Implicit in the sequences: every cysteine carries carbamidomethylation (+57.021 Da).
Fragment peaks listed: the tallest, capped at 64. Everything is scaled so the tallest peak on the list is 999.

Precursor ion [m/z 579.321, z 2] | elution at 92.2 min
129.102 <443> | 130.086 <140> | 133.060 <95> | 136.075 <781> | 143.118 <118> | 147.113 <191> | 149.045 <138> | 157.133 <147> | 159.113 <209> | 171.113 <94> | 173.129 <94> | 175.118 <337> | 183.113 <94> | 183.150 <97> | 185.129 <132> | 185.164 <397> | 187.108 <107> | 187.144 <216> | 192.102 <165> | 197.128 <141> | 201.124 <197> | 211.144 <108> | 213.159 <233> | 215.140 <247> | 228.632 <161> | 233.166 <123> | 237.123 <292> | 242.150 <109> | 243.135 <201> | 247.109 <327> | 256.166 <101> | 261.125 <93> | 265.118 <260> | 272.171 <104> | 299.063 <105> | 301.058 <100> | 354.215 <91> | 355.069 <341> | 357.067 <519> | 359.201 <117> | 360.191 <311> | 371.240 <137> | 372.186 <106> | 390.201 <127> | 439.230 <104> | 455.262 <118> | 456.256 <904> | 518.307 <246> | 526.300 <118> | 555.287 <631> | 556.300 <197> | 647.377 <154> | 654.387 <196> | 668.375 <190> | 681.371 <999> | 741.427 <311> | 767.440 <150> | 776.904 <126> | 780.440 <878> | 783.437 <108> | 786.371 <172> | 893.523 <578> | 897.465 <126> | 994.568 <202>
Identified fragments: 175.118 (y1 +R) | 371.240 (y3 +PV) | 518.307 (y4 +F) | 681.371 (y5 +Y) | 780.440 (y6 +V) | 893.523 (y7 +I) | 994.568 (y8 +T) | 265.118 (b2 +YT) | 354.215 (y3-NH3) | 247.109 (b2-H2O) | 360.191 (b3-H2O) | 237.123 (a2) | 136.075 (Y immonium)
Matches:
* YTIVYFPVR (prob. 0.99)
Molecular formula: C58H84N12O13 | Matched intensity: 36% | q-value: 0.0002 | Observed mass: 1156.627 Da

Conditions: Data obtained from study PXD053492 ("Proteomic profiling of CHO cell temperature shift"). The sample under study is from Cricetulus griseus. Conditions of this sample: strain: CHO-K1 (monoclonal antibody producing); material: cells; medium: SFM-II; treatment: 37 °C (no shift). Peptides were generated by digestion with trypsin. Spectra were acquired by HCD fragmentation; the instrument was Orbitrap Eclipse.